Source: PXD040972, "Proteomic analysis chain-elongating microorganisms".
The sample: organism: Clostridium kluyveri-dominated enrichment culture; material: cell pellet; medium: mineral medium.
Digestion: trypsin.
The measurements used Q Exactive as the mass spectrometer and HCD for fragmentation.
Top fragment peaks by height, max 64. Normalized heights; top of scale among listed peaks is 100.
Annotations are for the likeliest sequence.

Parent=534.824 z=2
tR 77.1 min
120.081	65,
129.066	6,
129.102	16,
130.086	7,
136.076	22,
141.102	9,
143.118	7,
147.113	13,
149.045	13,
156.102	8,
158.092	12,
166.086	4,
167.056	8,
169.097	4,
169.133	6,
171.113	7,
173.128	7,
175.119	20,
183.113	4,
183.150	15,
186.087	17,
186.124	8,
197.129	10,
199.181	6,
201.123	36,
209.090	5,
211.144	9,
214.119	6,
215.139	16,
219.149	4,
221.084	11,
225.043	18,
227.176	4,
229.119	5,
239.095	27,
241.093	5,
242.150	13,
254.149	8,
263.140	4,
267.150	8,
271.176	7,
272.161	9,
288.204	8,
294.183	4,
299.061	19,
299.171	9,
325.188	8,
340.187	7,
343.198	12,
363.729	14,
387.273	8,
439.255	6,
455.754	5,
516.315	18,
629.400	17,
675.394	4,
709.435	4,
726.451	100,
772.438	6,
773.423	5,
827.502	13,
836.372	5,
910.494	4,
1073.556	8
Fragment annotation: 726.451 [y6] | 175.119 [y1] | 516.315 [y4] | 629.400 [y5] | 363.729 [y6 2+] | 242.150 [b3] | 827.502 [y7] | 158.092 [y1-NH3] | 343.198 [b4] | 272.161 [internal-GLT] | 288.204 [y2] | 387.273 [y3] | 254.149 [internal-GLT-H2O] | 325.188 [b4-H2O] | 271.176 [y2-NH3] | 340.187 [internal-PIE] | 129.066 [b2] | 439.255 [internal-PIEV]
Matches: {"AGLTPIEVLR": 0.99}
Mods: none
Matched intensity: 37%
Cleavages seen: 8 of 9
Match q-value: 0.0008
Measured neutral mass: 1067.633 Da